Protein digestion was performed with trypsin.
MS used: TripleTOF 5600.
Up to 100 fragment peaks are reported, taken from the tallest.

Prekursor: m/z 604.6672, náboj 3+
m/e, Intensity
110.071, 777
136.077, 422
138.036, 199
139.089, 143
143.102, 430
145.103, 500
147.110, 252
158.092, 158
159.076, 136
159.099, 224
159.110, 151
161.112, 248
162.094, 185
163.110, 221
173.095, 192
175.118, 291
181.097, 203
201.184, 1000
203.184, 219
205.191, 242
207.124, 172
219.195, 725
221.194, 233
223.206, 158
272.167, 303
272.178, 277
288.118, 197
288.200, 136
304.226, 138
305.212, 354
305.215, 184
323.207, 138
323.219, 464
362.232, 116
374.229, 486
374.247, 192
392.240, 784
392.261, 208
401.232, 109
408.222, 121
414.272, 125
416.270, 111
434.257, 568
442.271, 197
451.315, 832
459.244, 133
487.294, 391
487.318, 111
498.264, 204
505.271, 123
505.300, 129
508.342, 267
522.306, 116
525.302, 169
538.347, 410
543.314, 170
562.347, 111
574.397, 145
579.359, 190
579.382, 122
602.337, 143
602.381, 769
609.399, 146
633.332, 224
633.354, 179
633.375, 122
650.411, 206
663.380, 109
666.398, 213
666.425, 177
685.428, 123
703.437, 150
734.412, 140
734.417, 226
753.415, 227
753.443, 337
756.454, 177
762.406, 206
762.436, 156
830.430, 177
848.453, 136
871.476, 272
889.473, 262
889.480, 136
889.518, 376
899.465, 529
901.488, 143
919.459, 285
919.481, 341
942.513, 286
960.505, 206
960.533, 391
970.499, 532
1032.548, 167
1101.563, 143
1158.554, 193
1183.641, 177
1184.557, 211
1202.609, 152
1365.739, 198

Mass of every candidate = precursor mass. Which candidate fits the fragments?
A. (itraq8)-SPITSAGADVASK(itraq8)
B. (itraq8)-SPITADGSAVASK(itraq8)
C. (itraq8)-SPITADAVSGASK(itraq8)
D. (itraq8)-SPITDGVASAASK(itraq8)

Option C. The matched b and y ions number 6 for A, 7 for B, 10 for C and 6 for D.

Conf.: confident, 99%
Peak assignments:
288.118 → internal-TAD
305.212 → intact tag
392.240 → b1+
451.315 → y1+
538.347 → y2+
574.397 → a3+
602.381 → b3+
609.399 → y3+
666.398 → y4+
685.428 → b4-H2O+
703.437 → b4+
753.443 → y5+
756.454 → b5-H2O+
871.476 → b6-H2O+
889.480 → b6+
942.513 → b7-H2O+
960.533 → b7+
Probable co-eluting peptide: (itraq8)-EAQQSALMAAGK(itraq8) [z=3] - y2+ 508.342, y3+ 579.382, b3+ 633.354, y4+ 650.411, b6+ 919.481, b7+ 1032.548